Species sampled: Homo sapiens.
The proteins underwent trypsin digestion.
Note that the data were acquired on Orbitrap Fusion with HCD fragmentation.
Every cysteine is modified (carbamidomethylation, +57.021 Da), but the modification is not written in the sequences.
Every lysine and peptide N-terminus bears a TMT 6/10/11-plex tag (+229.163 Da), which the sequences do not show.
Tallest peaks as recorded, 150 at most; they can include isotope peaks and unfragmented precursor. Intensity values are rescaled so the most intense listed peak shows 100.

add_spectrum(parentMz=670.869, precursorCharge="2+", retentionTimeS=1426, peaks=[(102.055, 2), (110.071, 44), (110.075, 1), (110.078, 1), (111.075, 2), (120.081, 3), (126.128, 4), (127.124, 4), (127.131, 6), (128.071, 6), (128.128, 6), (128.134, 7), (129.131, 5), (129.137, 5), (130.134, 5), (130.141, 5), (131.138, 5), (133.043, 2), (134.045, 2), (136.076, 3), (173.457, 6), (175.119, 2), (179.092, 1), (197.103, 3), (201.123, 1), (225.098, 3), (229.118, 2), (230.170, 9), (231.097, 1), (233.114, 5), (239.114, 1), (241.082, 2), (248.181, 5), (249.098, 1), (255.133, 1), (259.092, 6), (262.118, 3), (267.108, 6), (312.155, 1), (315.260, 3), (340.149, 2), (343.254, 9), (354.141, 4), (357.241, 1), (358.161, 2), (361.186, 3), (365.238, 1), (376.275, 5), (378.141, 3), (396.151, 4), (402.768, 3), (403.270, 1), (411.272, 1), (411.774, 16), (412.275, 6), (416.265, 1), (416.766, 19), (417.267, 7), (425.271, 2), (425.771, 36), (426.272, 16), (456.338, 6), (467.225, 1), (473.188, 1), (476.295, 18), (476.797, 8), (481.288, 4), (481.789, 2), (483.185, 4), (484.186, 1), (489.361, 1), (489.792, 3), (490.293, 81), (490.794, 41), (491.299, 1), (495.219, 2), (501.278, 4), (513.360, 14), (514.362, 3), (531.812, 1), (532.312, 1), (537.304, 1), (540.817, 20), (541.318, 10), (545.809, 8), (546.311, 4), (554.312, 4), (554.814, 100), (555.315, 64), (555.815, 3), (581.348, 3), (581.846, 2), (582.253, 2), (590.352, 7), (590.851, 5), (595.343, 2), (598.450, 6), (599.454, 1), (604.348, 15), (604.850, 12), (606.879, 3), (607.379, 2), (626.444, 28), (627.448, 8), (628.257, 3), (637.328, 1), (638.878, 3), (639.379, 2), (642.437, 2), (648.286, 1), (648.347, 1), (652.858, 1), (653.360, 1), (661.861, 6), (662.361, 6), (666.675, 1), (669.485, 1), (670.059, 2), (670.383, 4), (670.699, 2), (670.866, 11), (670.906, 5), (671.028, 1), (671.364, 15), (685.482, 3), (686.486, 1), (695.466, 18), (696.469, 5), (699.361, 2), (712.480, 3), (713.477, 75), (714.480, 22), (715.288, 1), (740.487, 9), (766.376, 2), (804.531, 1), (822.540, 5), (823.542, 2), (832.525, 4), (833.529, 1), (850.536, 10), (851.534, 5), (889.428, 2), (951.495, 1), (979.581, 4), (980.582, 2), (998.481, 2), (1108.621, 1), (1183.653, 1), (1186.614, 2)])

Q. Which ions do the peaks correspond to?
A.
134.045  y1 +D
233.114  y2 +V
628.257  y5 +HEE
715.288  y6 +S
998.481  y9 +LGI
343.254  b1 +I
456.338  b2 +L
513.360  b3 +G
626.444  b4 +I
713.477  b5 +S
850.536  b6 +H
425.771  b6^2
979.581  b7 +E
490.293  b7^2
1108.621  b8 +E
554.814  b8^2
604.348  b9^2 +V
473.188  y4-18
695.466  b5-18
832.525  b6-18
416.766  b6-18^2
481.288  b7-18^2
545.809  b8-18^2
595.343  b9-18^2
315.260  a1
598.450  a4
685.482  a5
822.540  a6
661.861  parent-18^2
670.866  parent^2
197.103  SH-28 internal
201.123  IS internal
225.098  SH internal
229.118  EV internal
231.097  EE-28 internal
239.114  HE-28 internal
241.082  EE-18 internal
249.098  HE-18 internal
259.092  EE internal
267.108  HE internal
340.149  EEV-18 internal
354.141  SHE internal
358.161  EEV internal
378.141  HEE-18 internal
396.151  HEE internal
467.225  ISHE internal
483.185  SHEE internal
495.219  HEEV internal
102.055  immonium E
110.071  immonium H
230.170  cleaved tag
126.128  reporter
127.124  reporter
127.131  reporter
128.128  reporter
128.134  reporter
129.131  reporter
129.137  reporter
130.134  reporter
130.141  reporter
131.138  reporter
111.075  immonium H iso1
417.267  b6-18^2 iso1
426.272  b6^2 iso1
481.789  b7-18^2 iso1
484.186  SHEE internal iso1
490.794  b7^2 iso1
491.299  b7^2 iso2
514.362  b3 iso1
546.311  b8-18^2 iso1
555.315  b8^2 iso1
555.815  b8^2 iso2
599.454  a4 iso1
604.850  b9^2 iso1
627.448  b4 iso1
662.361  parent-18^2 iso1
671.364  parent^2 iso1
686.486  a5 iso1
696.469  b5-18 iso1
714.480  b5 iso1
823.542  a6 iso1
833.529  b6-18 iso1
851.534  b6 iso1
980.582  b7 iso1

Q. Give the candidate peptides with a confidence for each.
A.
1. ILGISHEEVD	99%

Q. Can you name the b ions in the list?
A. b1, b2, b3, b4, b5, b6, b7, b8 and b9.

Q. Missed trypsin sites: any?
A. None present.

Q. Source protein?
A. Apoptosis facilitator Bcl-2-like protein 14 (BCL2L14, Q9BZR8), residues 318 to 327.